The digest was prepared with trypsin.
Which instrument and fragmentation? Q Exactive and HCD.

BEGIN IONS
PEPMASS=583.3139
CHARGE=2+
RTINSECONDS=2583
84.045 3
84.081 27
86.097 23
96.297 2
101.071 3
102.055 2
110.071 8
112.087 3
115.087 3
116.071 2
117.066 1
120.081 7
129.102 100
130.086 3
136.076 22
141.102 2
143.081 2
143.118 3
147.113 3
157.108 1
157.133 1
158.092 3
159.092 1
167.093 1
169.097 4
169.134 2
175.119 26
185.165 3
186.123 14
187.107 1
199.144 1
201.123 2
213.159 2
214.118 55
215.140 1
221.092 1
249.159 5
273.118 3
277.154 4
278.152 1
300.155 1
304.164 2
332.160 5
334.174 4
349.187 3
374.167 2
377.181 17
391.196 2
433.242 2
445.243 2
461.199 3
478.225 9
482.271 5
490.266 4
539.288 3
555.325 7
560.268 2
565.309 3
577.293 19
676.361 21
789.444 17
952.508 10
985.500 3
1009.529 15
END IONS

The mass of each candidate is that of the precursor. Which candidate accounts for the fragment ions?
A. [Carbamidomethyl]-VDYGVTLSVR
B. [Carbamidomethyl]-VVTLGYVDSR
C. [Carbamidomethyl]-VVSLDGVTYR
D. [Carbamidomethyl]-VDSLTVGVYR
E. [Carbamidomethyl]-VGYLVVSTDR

Which one? E, [Carbamidomethyl]-VGYLVVSTDR. Matched fragment ions of the b and y series: 2 for A, 4 for B, 2 for C, 2 for D and 11 for E.

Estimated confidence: fairly high
Ions assigned: {"L/I immonium": 86.097, "R-NH3 immonium": 112.087, "a1": 129.102, "Y immonium": 136.076, "y1-H2O": 157.108, "y1-NH3": 158.092, "int. VS-H2O": 169.097, "y1": 175.119, "int. LV-CO": 185.165, "a2": 186.123, "int. VS": 187.107, "int. VV": 199.144, "int. LV": 213.159, "b2": 214.118, "int. GY": 221.092, "int. YL-CO": 249.159, "y2-NH3": 273.118, "int. YL": 277.154, "int. GYL": 334.174, "a3": 349.187, "y3-NH3": 374.167, "b3": 377.181, "y3": 391.196, "int. GYLV": 433.242, "y4-NH3": 461.199, "y4": 478.225, "b4": 490.266, "y5-NH3": 560.268, "y5": 577.293, "y6": 676.361, "y7": 789.444, "y8": 952.508, "y9": 1009.529}